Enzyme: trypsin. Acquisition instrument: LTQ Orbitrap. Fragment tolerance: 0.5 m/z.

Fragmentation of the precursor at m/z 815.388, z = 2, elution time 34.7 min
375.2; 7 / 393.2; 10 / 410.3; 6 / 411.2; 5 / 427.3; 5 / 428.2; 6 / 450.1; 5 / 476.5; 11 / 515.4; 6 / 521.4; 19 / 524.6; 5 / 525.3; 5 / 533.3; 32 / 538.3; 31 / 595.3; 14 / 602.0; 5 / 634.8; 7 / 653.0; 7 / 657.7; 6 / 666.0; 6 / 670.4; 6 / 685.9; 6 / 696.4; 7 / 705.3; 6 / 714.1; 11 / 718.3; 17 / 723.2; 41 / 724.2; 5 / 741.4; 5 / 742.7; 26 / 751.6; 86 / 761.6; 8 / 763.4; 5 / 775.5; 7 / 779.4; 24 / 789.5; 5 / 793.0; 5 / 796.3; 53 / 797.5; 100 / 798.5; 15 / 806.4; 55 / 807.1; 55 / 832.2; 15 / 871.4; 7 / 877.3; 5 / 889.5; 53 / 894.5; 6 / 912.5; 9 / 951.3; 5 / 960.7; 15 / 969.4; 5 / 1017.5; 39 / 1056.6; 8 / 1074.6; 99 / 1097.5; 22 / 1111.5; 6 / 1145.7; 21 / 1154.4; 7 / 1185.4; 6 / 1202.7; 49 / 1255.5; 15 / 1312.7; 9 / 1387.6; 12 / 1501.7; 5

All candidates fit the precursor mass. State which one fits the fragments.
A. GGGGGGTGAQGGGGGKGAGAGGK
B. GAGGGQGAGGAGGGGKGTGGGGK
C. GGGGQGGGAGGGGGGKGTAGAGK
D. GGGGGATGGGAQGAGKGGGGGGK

Chosen: B (GAGGGQGAGGAGGGGKGTGGGGK).

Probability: 0.99
Identified fragments: y_5 at 375.2, y_6 at 476.5, y_7 at 533.3, y_9 at 718.3, y_10 at 775.5, y_11 at 832.2, y_12 at 889.5, y_13 at 960.7, y_14 at 1017.5, y_15 at 1074.6, y_16 at 1145.7, y_17 at 1202.7, y_17++ at 602.0, y_18++ at 666.0, y_19 at 1387.6, y_21 at 1501.7, y_21++ at 751.6, b_6 at 428.2, b_10 at 670.4, b_11 at 741.4, b_14 at 912.5, b_15 at 969.4, b_16 at 1097.5, b_17 at 1154.4, b_18 at 1255.5, b_19 at 1312.7, y_7-H2O at 515.4, y_12-H2O at 871.4, y_15-H2O at 1056.6, b_6-H2O at 410.3, b_9-H2O at 595.3, b_14-H2O at 894.5, b_15-H2O at 951.3, b_21++ or y_20-H2O++ at 714.1, y_20++ or b_11-H2O at 723.2, b_22++ or y_21-H2O++ at 742.7, parent-H2O++ at 806.4